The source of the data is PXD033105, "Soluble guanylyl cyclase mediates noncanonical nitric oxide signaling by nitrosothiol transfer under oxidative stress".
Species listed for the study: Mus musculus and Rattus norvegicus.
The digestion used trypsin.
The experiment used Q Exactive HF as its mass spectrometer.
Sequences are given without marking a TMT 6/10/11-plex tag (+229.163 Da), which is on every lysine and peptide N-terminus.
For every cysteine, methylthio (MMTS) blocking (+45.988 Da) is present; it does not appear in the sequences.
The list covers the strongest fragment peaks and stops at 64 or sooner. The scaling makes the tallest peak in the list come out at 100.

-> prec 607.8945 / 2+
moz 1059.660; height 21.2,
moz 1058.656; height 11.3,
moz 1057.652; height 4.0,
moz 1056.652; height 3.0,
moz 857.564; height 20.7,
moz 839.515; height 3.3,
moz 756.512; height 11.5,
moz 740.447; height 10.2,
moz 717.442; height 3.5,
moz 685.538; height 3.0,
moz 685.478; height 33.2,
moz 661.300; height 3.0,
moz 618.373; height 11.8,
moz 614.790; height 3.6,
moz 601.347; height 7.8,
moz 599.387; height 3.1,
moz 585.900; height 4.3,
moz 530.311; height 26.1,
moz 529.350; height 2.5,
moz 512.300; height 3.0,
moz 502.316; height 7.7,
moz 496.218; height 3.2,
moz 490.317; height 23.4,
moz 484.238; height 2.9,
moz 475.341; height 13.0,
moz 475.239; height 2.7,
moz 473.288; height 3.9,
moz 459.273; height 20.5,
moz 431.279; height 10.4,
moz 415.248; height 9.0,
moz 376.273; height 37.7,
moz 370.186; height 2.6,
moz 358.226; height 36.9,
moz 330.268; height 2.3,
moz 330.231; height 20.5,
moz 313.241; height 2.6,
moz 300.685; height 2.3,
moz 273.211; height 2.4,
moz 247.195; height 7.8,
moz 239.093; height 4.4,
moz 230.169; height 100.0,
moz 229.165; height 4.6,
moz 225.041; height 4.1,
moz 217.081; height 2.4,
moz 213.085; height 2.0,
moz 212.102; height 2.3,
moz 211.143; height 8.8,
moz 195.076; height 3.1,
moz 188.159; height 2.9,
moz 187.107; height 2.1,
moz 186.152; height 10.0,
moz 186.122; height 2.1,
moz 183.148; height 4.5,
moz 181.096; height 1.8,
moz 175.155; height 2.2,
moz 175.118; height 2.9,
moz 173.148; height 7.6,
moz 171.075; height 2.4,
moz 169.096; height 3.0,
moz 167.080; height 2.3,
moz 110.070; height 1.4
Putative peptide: QTAPLVK, probability 99%
Mods: only the fixed ones
Elemental formula: C50[13C]8H101N11[15N]2O14
Theoretical neutral mass: 1213.7800 Da
Precursor error: -4.6 ppm
Share of listed intensity explained: 65%
Bond coverage: 5 of 6
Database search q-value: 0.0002
Precursor neutral mass: 1213.774 Da
Order not shown by the fragments: P4-L5
Assigned peaks: 169.096 internal AP | 183.148 internal PL-CO | 211.143 internal PL | 230.169 tag ion | 330.231 a1 | 358.226 b1 | 376.273 y1 | 431.279 a2 | 459.273 b2 | 475.341 y2 | 502.316 a3 | 512.300 b3-H2O | 530.311 b3 | 599.387 prec-NH3²⁺ | 685.478 y4 | 740.447 b5 | 756.512 y5 | 839.515 b6 | 857.564 y6